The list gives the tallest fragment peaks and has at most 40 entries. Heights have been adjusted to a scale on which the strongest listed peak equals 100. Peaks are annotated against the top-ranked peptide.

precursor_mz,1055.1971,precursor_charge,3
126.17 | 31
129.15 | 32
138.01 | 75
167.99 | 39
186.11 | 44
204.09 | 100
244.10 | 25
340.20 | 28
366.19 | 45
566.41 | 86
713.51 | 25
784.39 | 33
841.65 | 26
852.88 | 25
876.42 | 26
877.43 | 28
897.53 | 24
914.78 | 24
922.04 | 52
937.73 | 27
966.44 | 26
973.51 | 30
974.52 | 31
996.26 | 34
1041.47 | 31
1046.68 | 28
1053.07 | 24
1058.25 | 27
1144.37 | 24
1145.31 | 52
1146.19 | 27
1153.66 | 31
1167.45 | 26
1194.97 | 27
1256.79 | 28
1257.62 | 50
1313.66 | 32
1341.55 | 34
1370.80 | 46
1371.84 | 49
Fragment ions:
- y2, 244.10
- y5, 566.41
- y6, 713.51
- y8, 973.51
- y11, 1256.79
- y12, 1313.66
- y13, 1370.80
- y19²⁺, 996.26
- y22²⁺, 1144.37
- y25³⁺, 877.43
- b8, 876.42
- b13, 1341.55
- b15²⁺, 784.39
- b17²⁺, 897.53
- b21²⁺, 1046.68
- b28³⁺, 974.52
- y1-H2O, 129.15
- y13 13C, 1371.84
Ranking: {"SCDKTHTCPPCPAPELLGGPSVFLFPPKPK": "90%"}
Chemical formula: C144H223N35O39S3 | Calculated mass: 3162.5705 Da | Precursor error: -0.3 ppm | Explained intensity: 42% | Bonds covered: 13 of 29 | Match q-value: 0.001 | Stretches of unproven order: S1-T5, H6-C8, P9-C11, P12-A13, P14-E15, P20-S21, F23-L24, P26-K28, P29-K30

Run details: Material from Homo sapiens was analysed. Conditions of this sample: material: cerebrospinal fluid. Digestion: trypsin. The instrument was Orbitrap Fusion Lumos, and the fragmentation method was HCD. Fragment masses are of low resolution, good to about 0.5 m/z.